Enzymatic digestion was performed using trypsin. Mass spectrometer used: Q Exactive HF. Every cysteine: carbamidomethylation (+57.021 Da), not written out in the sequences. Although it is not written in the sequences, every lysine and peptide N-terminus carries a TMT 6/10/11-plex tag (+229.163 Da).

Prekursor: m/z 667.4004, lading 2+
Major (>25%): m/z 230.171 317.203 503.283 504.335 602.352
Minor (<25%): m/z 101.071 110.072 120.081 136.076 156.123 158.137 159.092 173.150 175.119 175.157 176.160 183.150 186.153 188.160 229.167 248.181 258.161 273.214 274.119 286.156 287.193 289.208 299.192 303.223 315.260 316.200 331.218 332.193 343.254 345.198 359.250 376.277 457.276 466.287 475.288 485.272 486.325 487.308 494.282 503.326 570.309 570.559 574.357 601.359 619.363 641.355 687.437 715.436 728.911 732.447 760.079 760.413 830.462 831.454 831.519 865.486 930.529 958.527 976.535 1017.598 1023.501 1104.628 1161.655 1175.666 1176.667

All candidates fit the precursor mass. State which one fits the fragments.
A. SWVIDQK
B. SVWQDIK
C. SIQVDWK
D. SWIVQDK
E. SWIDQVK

Chosen: A (SWVIDQK). b and y ions matched in the spectrum: 12 for A, 6 for B, 4 for C, 8 for D and 6 for E.

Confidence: 99%
Fragment matches:
101.071  imm. Q
159.092  imm. W
230.171  cleaved tag
258.161  internal WV-CO
286.156  internal WV
289.208  a1
317.203  b1
359.250  y1-NH3
376.277  y1
475.288  a2
485.272  b2-H2O
486.325  y2-H2O
487.308  y2-NH3
503.283  b2
504.335  y2
574.357  a3
602.352  b3
619.363  y3
687.437  a4
715.436  b4
732.447  y4
830.462  b5
831.519  y5
930.529  a6
958.527  b6
1017.598  y6